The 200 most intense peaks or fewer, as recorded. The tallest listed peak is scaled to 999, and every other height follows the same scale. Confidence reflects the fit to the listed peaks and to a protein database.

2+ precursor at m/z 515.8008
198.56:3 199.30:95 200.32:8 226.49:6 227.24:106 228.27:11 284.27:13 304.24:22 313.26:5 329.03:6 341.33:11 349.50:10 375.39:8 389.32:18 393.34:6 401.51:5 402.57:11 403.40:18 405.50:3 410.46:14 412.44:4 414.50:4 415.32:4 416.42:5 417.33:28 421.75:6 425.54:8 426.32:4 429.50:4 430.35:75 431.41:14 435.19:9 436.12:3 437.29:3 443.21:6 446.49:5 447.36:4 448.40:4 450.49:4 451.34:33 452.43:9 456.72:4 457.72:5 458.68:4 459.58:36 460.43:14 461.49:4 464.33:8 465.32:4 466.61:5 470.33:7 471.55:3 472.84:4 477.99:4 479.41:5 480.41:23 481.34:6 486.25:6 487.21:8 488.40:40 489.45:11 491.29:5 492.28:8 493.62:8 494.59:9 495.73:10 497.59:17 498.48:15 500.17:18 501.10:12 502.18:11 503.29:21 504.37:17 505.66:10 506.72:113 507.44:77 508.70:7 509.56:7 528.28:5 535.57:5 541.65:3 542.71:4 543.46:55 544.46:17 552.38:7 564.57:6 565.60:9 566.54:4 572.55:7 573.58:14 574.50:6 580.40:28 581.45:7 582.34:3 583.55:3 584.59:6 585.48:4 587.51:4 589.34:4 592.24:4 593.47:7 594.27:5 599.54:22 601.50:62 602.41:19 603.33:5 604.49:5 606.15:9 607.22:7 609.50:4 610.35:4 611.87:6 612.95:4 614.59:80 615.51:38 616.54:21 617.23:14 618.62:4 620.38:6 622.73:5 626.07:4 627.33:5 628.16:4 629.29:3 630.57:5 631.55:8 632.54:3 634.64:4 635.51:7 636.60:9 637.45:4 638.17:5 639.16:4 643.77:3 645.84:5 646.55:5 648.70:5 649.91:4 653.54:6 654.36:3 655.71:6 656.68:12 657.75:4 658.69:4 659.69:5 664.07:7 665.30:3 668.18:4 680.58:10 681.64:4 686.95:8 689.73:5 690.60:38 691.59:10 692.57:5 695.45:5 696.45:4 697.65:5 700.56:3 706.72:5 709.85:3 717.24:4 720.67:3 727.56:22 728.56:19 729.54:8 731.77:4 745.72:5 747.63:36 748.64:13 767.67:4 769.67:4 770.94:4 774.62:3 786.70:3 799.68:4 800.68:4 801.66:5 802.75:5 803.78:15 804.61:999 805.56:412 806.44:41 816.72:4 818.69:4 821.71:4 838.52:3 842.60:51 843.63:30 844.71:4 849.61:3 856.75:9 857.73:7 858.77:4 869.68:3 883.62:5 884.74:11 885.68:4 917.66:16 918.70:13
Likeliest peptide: LIGGFLPADK
P(correct): 0.99
PTMs: none
Mass error: +1.1 ppm
Bonds covered: 6 of 9
Neutral mass: 1029.587 Da
Fragment ions:
804.61,y8
805.56,y8 iso1
506.72,precursor-H2O^2
227.24,b2
199.30,a2
430.35,y4
601.50,b6
543.46,y5
488.40,b5
690.60,y6
459.58,y9^2
747.63,y7
602.41,b6 iso1
544.46,y5 iso1
431.41,y4 iso1
748.64,y7 iso1
489.45,b5 iso1
691.59,y6 iso1

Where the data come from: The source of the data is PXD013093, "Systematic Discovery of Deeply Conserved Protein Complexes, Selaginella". The sample comes from Selaginella moellendorffii. Experimental condition: run type: fraction series; material: green tissue; extract: native protein extract, size exclusion chromatography; fraction: SEC fraction 26. Digest: trypsin. Measurements were performed with Orbitrap Fusion Lumos as the instrument. Fragments were measured at unit resolution, so match them within 0.5 m/z.